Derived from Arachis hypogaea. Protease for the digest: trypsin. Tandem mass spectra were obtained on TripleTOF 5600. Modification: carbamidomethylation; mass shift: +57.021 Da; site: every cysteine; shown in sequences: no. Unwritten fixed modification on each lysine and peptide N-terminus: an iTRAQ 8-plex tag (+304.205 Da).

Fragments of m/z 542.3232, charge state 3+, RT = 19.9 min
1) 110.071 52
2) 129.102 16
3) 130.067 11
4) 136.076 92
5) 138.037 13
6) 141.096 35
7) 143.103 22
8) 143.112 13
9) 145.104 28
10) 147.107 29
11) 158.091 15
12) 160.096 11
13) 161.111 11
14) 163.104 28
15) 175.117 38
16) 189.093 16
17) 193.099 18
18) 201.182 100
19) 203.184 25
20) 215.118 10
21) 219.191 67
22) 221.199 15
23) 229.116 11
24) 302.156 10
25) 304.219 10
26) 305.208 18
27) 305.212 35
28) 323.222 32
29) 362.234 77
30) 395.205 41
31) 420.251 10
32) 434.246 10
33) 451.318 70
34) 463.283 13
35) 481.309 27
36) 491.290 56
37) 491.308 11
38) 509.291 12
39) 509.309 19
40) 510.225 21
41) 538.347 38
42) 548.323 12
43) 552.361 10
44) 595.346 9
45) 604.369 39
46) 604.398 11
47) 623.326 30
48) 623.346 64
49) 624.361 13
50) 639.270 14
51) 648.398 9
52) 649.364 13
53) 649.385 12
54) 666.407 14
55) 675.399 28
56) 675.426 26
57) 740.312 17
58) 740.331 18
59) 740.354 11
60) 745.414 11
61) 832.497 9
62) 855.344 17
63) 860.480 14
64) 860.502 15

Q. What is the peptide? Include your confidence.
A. WLAANVQSK
Est. probability: 99%

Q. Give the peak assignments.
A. 305.212 -> cleaved tag, 451.318 -> y1, 491.290 -> b1, 538.347 -> y2, 604.369 -> b2, 648.398 -> y3-H2O, 649.385 -> y3-NH3, 666.407 -> y3, 832.497 -> a5, 860.502 -> b5

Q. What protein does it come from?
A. CBM20 domain-containing protein (Ahy_B09g099418, A0A444XTP1), residues 565 to 573; it is shared, with other genes numbering 1.

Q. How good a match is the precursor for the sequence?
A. We calculate m/z 542.3259, so the error is -4.9 ppm.

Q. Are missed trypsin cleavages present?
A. No site was missed.